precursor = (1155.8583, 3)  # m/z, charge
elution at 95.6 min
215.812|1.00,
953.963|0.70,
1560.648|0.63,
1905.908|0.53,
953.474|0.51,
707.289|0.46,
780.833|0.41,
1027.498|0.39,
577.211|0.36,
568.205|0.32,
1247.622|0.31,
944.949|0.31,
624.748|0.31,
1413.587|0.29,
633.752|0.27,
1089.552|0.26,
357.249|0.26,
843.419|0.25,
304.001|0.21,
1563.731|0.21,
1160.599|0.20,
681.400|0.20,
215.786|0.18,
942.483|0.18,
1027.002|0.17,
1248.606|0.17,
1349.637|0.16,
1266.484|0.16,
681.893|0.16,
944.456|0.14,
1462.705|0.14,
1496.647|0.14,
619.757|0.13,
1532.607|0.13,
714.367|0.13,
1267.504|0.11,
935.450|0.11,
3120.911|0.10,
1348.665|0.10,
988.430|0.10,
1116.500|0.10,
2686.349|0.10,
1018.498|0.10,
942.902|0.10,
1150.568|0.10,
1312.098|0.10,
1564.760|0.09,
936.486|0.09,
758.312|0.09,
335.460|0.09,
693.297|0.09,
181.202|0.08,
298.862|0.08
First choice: M[Oxidation]HHDDGLEDSLFFPSGTTNTSAFVEQNDPLK 0.90
Formula: C150H221N39O54S
Calculated monoisotopic mass: 3464.5467 Da
Backbone bonds with an ion: 13 of 30
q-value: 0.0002
Protein match: Microtubule associated protein 4 (MAP4, A0ABI0NJ87)
Species: Bos taurus
Neutral mass: 3464.553 Da
Peaks accounted for:
357.249 → y3
714.367 → y6
843.419 → y7
942.483 → y8
1089.552 → y9
1160.599 → y10
1247.622 → y11
1348.665 → y12
1462.705 → y13
1905.908 → y18
953.474 → y18^2
1027.002 → y19^2
577.211 → b10^2
1266.484 → b11
633.752 → b11^2
1413.587 → b12
707.289 → b12^2
1560.648 → b13
780.833 → b13^2
1312.098 → b24^2
944.456 → y18-18^2
944.949 → y18-17^2
1018.498 → y19-17^2
568.205 → b10-18^2
624.748 → b11-18^2
1496.647 → b13-64
942.902 → b17-18^2
1027.498 → y19^2 isotope

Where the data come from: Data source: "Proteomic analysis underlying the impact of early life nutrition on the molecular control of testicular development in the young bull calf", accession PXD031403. The sample is from Bos taurus. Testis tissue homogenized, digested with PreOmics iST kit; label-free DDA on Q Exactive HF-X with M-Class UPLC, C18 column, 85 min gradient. Sample conditions: material: testes parenchyma. The peptides result from digestion with trypsin. Fragmentation technique: HCD.